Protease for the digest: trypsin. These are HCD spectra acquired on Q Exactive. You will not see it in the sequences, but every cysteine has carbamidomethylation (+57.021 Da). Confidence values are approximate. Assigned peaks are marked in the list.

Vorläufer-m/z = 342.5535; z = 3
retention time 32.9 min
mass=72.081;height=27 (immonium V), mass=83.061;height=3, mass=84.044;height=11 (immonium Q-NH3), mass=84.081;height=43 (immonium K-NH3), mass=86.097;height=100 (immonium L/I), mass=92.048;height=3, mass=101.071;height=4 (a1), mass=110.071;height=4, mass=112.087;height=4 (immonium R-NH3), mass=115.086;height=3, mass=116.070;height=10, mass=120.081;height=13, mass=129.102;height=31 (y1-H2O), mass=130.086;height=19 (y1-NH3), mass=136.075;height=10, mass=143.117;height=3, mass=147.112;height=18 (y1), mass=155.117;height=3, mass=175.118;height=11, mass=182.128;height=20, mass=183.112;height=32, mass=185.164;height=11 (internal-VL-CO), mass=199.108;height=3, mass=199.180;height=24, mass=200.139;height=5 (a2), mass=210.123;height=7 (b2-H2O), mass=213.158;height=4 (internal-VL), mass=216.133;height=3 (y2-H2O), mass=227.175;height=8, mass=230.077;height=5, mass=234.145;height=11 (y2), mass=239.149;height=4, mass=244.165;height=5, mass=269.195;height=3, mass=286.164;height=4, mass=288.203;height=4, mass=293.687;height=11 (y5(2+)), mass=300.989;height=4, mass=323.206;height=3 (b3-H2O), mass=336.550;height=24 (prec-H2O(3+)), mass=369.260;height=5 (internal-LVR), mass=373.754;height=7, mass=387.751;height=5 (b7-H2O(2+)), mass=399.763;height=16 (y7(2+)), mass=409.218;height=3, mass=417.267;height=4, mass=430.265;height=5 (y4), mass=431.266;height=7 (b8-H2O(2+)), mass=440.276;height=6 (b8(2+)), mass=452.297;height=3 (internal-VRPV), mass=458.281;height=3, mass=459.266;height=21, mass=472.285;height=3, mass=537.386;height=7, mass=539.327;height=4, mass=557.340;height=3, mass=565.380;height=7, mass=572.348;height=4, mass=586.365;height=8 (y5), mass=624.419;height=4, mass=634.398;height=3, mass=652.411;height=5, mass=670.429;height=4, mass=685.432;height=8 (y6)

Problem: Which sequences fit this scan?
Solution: QVLVRPVSK
Estimated probability: 0.99

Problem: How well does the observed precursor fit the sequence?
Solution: The error is -0.6 ppm relative to the theoretical m/z of 342.5537.

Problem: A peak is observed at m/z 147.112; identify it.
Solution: m/z 147.112 is assigned as y1, that is, the last residue (K), charge 1+.